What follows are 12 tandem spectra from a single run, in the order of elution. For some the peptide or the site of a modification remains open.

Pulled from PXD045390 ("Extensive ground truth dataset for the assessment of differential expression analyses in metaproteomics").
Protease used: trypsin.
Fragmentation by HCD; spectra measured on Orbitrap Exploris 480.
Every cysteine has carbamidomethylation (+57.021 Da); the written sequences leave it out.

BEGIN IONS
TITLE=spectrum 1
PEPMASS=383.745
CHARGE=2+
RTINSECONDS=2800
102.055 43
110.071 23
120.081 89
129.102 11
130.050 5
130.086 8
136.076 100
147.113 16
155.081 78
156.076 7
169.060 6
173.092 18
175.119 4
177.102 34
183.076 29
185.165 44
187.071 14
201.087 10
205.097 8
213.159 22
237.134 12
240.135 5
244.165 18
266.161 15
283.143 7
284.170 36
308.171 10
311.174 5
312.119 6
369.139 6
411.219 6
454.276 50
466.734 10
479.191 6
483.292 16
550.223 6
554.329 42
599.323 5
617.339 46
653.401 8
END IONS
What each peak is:
y1-H2O	129.102
y1-NH3	130.086
y1	147.113
a2	185.165
b2	213.159
y2	244.165
y5	483.292
y6	554.329
y7	653.401
Suggested sequence: LVAPAAPK
Estimated confidence: 0.99
Formula: C36H63N9O9
Calculated mass: 765.4749 Da
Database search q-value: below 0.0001

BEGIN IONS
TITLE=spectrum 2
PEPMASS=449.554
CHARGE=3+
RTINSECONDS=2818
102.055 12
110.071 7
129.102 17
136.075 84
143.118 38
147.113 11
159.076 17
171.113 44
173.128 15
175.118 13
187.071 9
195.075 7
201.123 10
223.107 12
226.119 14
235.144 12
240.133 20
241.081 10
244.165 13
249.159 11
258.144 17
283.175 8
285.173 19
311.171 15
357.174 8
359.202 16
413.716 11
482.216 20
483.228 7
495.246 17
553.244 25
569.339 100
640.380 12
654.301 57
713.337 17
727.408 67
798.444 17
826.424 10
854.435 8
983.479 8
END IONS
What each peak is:
a1	102.055
imm H	110.071
y1-H2O	129.102
imm Y	136.075
y1	147.113
b2-H2O	241.081
y2	244.165
y6^2+	357.174
y7^2+	413.716
int. LCHA	482.216
y8^2+	495.246
y6	713.337
y7	826.424
Suggested sequence: EEVYLCHATPK
Estimated confidence: 0.99
Formula: C59H91N15O19S
Calculated mass: 1345.6336 Da
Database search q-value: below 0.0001
Probably mixed in: VASAPIPSR, 2+, precursor 449.26. Ions: b2 171.113, y1 175.118, b3 258.144, y3 359.202, y5 569.339, y6 640.380, y7 727.408, y8 798.444

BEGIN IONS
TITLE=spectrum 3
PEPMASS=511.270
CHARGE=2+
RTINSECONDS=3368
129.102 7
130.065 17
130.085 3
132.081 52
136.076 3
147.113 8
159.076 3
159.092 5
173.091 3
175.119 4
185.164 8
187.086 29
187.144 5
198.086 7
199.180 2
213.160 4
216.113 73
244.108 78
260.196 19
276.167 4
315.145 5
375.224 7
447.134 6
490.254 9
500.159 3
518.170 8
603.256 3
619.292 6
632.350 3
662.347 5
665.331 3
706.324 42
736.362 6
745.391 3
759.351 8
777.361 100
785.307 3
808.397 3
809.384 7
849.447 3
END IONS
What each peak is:
y1	175.119
a2	185.164
b2	213.160
y2	276.167
y6	662.347
y7	809.384
Suggested sequence: VLM(ox)ASLDTR
Estimated confidence: 0.70
Probably mixed in: GWASEDDLK, 2+, precursor 510.73. Ions: y1 147.113, b2 244.108, y2 260.196, b3 315.145, y3 375.224, y4 490.254, y5 619.292, y6 706.324, y7 777.361

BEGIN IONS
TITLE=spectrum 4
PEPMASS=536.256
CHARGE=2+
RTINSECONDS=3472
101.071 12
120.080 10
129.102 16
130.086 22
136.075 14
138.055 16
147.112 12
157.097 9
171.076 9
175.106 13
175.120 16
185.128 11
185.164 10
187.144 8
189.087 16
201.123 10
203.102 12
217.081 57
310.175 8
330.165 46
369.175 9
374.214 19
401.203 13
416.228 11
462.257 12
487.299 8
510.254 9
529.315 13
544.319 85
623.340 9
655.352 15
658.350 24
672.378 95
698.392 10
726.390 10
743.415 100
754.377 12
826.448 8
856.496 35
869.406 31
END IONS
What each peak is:
y1-H2O	129.102
y1-NH3	130.086
imm Y	136.075
y1	147.112
a2	175.106
b2	203.102
y6-NH3^2+	369.175
y4	510.254
y5	623.340
y6	754.377
y7	869.406
Suggested sequence: TTDMLAYEK
Estimated confidence: 0.98
Formula: C46H74N10O17S
Calculated mass: 1070.4954 Da
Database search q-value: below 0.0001
Probably mixed in: TDLAQGLAQR, 2+, precursor 536.79. Ions: y1 175.120, b2 217.081, b3 330.165, y3 374.214, b4 401.203, y4 487.299, y5 544.319, y6 672.378, y7 743.415, y8 856.496

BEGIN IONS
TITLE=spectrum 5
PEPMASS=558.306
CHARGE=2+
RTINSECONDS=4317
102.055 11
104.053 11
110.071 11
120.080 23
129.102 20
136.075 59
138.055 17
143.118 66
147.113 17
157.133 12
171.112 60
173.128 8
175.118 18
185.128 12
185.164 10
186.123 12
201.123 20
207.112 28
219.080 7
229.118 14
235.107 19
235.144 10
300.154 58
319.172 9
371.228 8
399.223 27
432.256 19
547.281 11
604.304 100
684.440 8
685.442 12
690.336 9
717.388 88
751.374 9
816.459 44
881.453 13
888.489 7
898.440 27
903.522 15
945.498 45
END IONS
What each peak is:
imm E	102.055
a2	143.118
b2	171.112
int. IS-CO	173.128
y1	175.118
int. IS	201.123
int. VE	229.118
b3	300.154
y3	319.172
a4	371.228
b4	399.223
y4	432.256
y5	547.281
y6	604.304
y7	717.388
y8	816.459
y9	945.498
Suggested sequence: AVEVIGDISGR
Estimated confidence: 0.99
Formula: C47H82N14O17
Calculated mass: 1114.5982 Da
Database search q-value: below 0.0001

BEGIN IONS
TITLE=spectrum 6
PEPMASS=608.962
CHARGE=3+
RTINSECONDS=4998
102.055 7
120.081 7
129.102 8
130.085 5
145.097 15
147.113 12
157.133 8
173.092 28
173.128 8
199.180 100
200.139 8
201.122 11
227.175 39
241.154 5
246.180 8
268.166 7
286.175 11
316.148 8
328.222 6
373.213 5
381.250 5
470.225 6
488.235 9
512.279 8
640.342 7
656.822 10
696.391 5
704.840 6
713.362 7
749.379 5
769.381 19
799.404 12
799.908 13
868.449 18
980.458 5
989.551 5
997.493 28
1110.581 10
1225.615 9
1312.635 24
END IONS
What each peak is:
imm E	102.055
y1-H2O	129.102
y1-NH3	130.085
a2	145.097
y1	147.113
b2	173.092
y4	512.279
y7	799.404
Suggested sequence: TAEEPQDVRATDDLHK
Estimated confidence: 0.80
Probably mixed in: LLTAISDIEVEQHEVK, 3+, precursor 608.66. Ions: b2 227.175, y2 246.180, b3 328.222, y5 640.342, y6 769.381, y7 868.449, y8 997.493, y9 1110.581, y11 1312.635

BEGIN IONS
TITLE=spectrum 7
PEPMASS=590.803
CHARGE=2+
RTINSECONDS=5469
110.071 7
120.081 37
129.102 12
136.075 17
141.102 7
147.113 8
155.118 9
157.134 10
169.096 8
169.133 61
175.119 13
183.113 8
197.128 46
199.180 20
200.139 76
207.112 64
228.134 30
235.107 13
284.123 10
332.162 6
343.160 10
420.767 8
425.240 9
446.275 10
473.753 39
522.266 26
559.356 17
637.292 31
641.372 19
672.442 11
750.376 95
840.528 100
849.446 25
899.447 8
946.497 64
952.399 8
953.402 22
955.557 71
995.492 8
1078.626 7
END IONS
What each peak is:
imm F	120.081
imm Y	136.075
int. PV-CO	169.133
y1	175.119
int. PV	197.128
a2	207.112
b2	235.107
b3	332.162
int. PVLD	425.240
y8^2+	473.753
y4	522.266
y5	637.292
y6	750.376
y7	849.446
y8	946.497
Suggested sequence: SFPVLDYSPR
Estimated confidence: 0.99
Formula: C55H81N13O16
Calculated mass: 1179.5924 Da
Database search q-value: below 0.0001

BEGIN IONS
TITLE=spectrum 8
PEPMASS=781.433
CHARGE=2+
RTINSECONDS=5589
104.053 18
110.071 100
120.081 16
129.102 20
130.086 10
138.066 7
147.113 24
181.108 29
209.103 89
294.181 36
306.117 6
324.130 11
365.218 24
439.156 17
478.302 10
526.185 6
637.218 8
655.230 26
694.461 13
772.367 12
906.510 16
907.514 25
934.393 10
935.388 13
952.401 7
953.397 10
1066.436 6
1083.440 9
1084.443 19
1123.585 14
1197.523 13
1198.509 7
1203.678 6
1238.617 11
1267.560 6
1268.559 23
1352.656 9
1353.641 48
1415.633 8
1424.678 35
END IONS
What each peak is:
y6	694.461
y11	1203.678
Suggested sequence: TSVASSTAYPVLPLR
Estimated confidence: 0.60
Probably mixed in: HADDSEPLSMLAFK, 2+, precursor 780.87. Ions: y1 147.113, b2 209.103, y2 294.181, b3 324.130, y3 365.218, b4 439.156, y4 478.302, b6 655.230, y8 906.510, b9 952.401, b10 1083.440, b12 1267.560

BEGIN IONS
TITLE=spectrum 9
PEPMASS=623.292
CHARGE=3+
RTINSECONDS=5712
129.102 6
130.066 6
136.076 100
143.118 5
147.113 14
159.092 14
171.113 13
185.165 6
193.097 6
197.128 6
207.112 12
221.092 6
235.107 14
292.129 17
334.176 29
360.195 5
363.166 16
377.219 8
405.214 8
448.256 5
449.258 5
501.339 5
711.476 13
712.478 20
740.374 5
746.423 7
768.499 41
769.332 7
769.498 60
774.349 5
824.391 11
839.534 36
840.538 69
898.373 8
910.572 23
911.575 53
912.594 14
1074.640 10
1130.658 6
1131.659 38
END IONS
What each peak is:
y1-H2O	129.102
y1	147.113
imm W	159.092
a2	185.165
y3-NH3	334.176
y9	824.391
Suggested sequence: LVCELENWGSSNAGFGK
Estimated confidence: 0.60
Probably mixed in: IGYAAGPIQLIK, 2+, precursor 622.37. Ions: b2 171.113, b4 405.214, y4 501.339, y6 711.476, y7 768.499, y8 839.534, y9 910.572, y11 1130.658

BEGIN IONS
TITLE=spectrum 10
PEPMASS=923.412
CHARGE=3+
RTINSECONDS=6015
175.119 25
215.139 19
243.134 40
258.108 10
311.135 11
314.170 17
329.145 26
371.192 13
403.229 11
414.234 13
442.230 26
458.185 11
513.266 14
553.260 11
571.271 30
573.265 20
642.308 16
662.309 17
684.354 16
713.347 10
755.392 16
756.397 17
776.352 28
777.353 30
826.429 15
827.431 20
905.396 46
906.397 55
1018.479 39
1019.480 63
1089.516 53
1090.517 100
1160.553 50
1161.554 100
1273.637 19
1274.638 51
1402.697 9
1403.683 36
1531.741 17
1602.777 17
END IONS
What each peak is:
y1	175.119
y5	573.265
Suggested sequence: WTSLYAATSEMHDEAAFNAVPEGDR
Estimated confidence: 0.60
Probably mixed in: IEAGAELAALENGSDLDR, 2+, precursor 922.45. Ions: b2 243.134, b3 314.170, b4 371.192, y3 403.229, b5 442.230, b6 571.271, y6 662.309, b7 684.354, b8 755.392, y7 776.352, b9 826.429, y8 905.396, y9 1018.479, y10 1089.516, y11 1160.553, y12 1273.637

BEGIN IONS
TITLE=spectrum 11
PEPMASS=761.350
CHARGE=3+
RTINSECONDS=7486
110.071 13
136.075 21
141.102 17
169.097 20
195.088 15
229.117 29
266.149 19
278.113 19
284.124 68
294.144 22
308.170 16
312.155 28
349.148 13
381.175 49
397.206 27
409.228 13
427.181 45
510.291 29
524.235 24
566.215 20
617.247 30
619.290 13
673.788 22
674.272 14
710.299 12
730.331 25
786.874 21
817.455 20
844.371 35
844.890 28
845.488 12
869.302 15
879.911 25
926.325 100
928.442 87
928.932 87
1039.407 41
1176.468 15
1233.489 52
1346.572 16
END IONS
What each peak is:
imm H	110.071
int. PA-CO	141.102
int. PA	169.097
int. GH	195.088
int. LD	229.117
int. DPA	284.124
b3-H2O	294.144
int. IGH	308.170
b3	312.155
int. LDPA	397.206
b4	427.181
int. PADLL	510.291
b5	524.235
y4	566.215
y11^2+	617.247
y12^2+	673.788
b7	710.299
y13^2+	730.331
y14^2+	786.874
y7	869.302
y16^2+	879.911
y8	926.325
y17^2+	928.442
y9	1039.407
y10	1176.468
y11	1233.489
y12	1346.572
Suggested sequence: (pyro)-QSLDPADLLIGHIGGMDCCAR
Estimated confidence: 0.99
Formula: C94H152N28O32S3
Calculated mass: 2281.0290 Da
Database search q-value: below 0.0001

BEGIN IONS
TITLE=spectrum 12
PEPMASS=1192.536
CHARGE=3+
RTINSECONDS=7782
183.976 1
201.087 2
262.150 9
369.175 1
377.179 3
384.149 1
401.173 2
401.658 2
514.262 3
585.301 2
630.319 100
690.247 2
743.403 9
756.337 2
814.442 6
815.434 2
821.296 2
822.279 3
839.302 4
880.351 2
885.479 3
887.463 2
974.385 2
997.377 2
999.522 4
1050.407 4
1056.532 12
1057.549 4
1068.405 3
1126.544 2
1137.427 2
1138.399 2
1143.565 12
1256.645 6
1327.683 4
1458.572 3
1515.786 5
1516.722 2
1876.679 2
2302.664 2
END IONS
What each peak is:
int. AE	201.087
y2	262.150
int. PGVD	369.175
y3	377.179
y6	630.319
b7-H2O	690.247
y7	743.403
y8	814.442
b8-H2O	821.296
b8-NH3	822.279
b8	839.302
y9	885.479
b10	997.377
y10	999.522
b11-H2O	1050.407
y11	1056.532
b11	1068.405
y12-NH3	1126.544
b12-H2O	1137.427
b12-NH3	1138.399
y12	1143.565
y13	1256.645
y14	1327.683
b15	1458.572
y16	1515.786
Suggested sequence: SSGTCNTMGTASTMASMAEALGMALSGNAAIPGVDSR
Estimated confidence: 0.90
Formula: C141H239N43O55S5
Calculated mass: 3574.5830 Da
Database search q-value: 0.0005